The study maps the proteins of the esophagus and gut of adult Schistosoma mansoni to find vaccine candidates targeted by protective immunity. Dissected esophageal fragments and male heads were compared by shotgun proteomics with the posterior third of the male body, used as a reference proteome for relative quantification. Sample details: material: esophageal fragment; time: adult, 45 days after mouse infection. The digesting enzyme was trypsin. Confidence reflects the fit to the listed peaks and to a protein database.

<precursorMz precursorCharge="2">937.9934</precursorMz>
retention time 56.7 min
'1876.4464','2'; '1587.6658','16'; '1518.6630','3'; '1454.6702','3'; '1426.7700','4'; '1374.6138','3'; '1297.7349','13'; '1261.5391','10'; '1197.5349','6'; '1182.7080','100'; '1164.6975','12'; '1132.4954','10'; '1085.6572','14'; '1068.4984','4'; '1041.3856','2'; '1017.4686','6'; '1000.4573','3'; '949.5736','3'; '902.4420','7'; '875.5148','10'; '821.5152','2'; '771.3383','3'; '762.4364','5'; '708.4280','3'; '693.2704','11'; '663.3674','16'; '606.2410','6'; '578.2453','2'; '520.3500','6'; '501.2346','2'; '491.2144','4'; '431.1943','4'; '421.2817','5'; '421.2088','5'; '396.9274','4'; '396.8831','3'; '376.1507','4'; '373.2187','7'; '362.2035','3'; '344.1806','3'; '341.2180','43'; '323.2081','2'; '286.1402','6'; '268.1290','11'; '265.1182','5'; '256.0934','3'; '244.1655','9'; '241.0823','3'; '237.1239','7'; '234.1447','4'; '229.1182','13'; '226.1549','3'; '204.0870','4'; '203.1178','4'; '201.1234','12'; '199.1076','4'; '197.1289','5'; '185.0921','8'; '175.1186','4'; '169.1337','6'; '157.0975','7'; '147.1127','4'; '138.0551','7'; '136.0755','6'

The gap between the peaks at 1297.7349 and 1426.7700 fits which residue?
The peaks are 129.0351 apart, matching glutamate (E) with residue mass 129.0426.

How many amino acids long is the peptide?
17 residues.

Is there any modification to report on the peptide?
The answer is no.

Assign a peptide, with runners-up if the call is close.
SPTYEDPPILVSTIQSK - 99%

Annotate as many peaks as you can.
136.08 (immonium Y) | 147.11 (y1) | 157.10 (a2) | 185.09 (b2) | 199.11 (internal PT) | 234.14 (y2) | 237.12 (internal TY-CO) | 265.12 (internal TY) | 268.13 (b3-H2O) | 286.14 (b3) | 362.20 (y3) | 421.28 (internal PPIL) | 431.19 (b4-H2O) | 491.21 (internal PTYE) | 520.35 (internal PPILV) | 578.25 (b5) | 606.24 (internal PTYED) | 663.37 (y6) | 693.27 (b6) | 762.44 (y7) | 875.51 (y8) | 1000.46 (b9) | 1085.66 (y10) | 1164.70 (y11-H2O) | 1182.71 (y11) | 1297.73 (y12) | 1426.77 (y13)

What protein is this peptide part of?
Hypoxia up-regulated protein 1 (A0A5K4EHY0), residues 868 to 884 (other genes whose proteins hold it: 1).